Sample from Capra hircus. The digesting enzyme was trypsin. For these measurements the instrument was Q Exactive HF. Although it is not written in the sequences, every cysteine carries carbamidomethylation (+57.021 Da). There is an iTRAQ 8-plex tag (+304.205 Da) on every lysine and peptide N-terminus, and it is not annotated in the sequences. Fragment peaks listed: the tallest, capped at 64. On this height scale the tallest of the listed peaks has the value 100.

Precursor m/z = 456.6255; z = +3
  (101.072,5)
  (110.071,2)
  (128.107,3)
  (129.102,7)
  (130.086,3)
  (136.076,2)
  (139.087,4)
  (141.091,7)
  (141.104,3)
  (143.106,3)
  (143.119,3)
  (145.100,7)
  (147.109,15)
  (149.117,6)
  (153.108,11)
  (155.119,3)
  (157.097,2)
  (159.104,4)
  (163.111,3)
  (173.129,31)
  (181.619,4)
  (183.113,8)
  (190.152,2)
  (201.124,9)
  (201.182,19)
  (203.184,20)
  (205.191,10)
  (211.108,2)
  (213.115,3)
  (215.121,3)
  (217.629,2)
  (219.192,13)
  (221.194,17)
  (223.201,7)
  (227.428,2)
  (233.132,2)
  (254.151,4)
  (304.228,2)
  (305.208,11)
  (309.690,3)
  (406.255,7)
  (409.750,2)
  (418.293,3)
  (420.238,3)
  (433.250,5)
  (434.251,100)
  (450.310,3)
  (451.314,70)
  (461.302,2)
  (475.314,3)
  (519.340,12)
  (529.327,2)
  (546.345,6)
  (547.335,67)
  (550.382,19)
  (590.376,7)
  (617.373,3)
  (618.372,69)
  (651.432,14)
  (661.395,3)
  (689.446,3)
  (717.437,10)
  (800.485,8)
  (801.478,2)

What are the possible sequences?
{"EIAVTVK": "99%"}

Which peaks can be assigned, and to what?
- 173.129: internal VT-CO
- 183.113: internal VT-H2O
- 201.124: internal VT
- 305.208: whole tag
- 406.255: a1
- 434.251: b1
- 451.314: y1
- 519.340: a2
- 529.327: b2-H2O
- 547.335: b2
- 550.382: y2
- 590.376: a3
- 618.372: b3
- 651.432: y3
- 689.446: a4
- 717.437: b4

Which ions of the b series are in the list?
b1, b2, b3 and b4.

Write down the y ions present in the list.
y1, y2 and y3.